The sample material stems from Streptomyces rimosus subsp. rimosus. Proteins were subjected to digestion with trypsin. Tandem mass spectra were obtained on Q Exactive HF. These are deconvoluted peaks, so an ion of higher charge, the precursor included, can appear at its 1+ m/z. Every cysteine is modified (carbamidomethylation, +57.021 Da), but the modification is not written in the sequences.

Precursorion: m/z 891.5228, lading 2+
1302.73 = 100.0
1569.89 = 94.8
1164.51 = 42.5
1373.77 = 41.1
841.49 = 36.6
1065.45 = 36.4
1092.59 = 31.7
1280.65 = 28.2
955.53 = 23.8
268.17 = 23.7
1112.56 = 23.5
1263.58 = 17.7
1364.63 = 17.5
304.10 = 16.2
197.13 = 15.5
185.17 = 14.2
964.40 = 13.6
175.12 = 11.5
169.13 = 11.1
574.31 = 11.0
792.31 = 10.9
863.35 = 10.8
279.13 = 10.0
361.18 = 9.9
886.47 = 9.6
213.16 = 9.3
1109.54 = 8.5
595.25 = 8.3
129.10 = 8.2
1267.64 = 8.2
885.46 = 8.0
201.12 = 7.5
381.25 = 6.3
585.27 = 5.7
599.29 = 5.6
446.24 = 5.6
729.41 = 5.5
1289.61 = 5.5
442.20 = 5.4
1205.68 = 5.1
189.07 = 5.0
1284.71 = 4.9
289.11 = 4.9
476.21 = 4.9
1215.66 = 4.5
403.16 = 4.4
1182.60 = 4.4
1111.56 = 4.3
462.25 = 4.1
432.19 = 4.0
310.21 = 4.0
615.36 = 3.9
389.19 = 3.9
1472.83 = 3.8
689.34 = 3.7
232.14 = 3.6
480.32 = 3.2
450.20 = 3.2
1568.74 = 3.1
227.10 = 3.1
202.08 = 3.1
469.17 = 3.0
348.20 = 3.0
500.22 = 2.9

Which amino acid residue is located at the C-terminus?
Residue: arginine (R).

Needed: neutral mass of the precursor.
1781.031 Da, found by subtracting 1.00728 from the m/z and multiplying the difference by 2.

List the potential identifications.
LVPVAPLHNPANITGIR
Confidence: 0.99

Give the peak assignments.
1302.73: y12, 1569.89: y15, 1373.77: y13, 841.49: y8, 1092.59: y10, 955.53: y9, 268.17: internal-PVA, 197.13: internal-VP, 185.17: a2, 175.12: y1, 169.13: internal-VP-CO, 213.16: b2, 381.25: internal-VAPL, 1205.68: y11, 1284.71: y12-H2O, 462.25: internal-PLHN, 310.21: b3, 615.36: internal-PVAPLH, 1472.83: y14, 480.32: b5, 348.20: internal-PLH

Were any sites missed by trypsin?
The peptide contains none.

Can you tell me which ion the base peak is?
For m/z 1302.73, the assignment is y12: the last 12 residues (PLHNPANITGIR), charge 1+.

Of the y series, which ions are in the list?
y1, y8, y9, y10, y11, y12, y13, y14 and y15.